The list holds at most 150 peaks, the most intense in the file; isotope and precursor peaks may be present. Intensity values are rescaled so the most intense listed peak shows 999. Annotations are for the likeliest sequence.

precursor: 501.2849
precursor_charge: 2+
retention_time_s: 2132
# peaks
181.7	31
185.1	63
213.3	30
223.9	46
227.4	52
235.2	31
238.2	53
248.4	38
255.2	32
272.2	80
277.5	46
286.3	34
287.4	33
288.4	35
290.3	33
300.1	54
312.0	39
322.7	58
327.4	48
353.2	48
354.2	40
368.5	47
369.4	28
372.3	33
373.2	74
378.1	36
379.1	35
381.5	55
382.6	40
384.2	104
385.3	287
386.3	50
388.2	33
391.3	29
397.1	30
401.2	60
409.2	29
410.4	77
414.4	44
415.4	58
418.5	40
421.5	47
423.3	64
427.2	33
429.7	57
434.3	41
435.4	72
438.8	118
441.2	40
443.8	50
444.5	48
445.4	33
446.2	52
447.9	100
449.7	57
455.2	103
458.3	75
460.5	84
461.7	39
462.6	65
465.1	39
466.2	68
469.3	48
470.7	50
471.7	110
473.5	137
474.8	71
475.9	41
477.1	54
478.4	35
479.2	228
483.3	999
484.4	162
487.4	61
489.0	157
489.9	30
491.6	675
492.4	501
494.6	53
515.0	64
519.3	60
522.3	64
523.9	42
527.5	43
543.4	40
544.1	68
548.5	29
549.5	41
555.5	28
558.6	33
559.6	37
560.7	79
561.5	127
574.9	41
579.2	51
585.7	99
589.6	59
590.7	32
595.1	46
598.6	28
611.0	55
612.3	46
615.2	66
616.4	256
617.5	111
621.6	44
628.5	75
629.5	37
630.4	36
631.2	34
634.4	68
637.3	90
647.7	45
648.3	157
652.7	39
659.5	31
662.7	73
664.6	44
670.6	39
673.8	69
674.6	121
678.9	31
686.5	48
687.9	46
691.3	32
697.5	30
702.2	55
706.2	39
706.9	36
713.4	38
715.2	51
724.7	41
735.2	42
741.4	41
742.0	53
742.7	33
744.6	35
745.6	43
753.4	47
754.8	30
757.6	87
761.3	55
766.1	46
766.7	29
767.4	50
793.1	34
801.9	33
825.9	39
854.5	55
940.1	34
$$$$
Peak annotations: b_3 +TAV (272.2); b_4 +I (385.3); b_4 isotope (386.3)
Candidate peptides:
1) TAVIQNDIK, 90%
Monoisotopic mass: 1000.5553 Da; Bonds covered: 2 of 8

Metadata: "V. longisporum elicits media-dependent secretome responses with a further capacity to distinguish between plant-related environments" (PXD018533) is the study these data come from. The sample is from Verticillium longisporum. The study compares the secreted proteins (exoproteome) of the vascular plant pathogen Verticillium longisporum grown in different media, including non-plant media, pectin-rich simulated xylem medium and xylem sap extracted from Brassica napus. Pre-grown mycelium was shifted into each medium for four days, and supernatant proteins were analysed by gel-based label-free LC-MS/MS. Conditions of this sample: strain: Vl43; material: culture supernatant (exoproteome); medium: simulated xylem medium; time: 4 days in test medium after 4 days pre-culture. The peptides come from proteins digested with trypsin. Instrument used: LTQ Orbitrap Velos. Fragmentation used: CID. Fragment tolerance: 0.5 m/z.